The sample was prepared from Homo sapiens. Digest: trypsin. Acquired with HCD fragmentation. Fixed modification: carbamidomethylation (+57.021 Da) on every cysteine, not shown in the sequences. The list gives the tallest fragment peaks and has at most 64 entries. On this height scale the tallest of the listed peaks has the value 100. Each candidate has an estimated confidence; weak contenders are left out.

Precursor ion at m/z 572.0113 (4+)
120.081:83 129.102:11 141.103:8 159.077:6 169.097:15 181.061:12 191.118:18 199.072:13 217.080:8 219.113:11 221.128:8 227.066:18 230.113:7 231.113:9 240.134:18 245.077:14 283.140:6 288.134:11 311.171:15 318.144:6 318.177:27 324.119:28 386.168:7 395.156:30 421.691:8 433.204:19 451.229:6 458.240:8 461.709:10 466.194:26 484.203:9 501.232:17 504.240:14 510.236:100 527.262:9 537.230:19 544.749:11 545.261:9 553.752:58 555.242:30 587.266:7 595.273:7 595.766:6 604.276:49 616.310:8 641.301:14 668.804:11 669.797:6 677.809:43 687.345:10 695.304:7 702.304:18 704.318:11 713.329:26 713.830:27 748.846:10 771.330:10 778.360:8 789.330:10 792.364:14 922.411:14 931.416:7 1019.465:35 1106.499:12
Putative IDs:
* EDPAAAFSAAFTSPGSHHAN[Deamidated]GNK (confidence 98%)
Modified residues: deamidation on N20; Precursor error: +0.7 ppm; Protein's organism: Homo sapiens; Residues whose order the peaks leave open: E1-D2, P3-A5, G15-S16, G21-K23
Annotation:
- 510.236: y10 2+
- 120.081: immonium F
- 553.752: y11 2+
- 604.276: y12 2+
- 677.809: y13 2+
- 1019.465: y10
- 555.242: b6
- 395.156: b4-H2O
- 324.119: b3-H2O
- 713.830: y14 2+ 13C
- 318.177: y3
- 713.329: y14 2+
- 466.194: b5-H2O
- 537.230: b6-H2O
- 433.204: y4
- 240.134: int PAA
- 191.118: int AF-CO
- 702.304: b7
- 227.066: b2-H2O
- 501.232: y10-H2O 2+
- 311.171: int PAAA
- 169.097: int PA
- 792.364: y16 2+
- 245.077: b2
- 641.301: y6
- 922.411: y9
- 504.240: y5
- 1106.499: y11
- 219.113: int AF
- 668.804: y13-H2O 2+
- 129.102: y1-H2O
- 704.318: y14-H2O 2+
- 544.749: y11-H2O 2+
- 771.330: b8-H2O
- 748.846: y15 2+
- 461.709: y9 2+
- 484.203: b5
- 217.080: a2
- 778.360: y7
- 458.240: int PAAAF
- 141.103: int PA-CO
- 230.113: int SAA
- 931.416: b10
- 587.266: int PGSHHA
- 595.273: y12-H2O 2+
- 595.766: y12-NH3 2+
- 159.077: int SA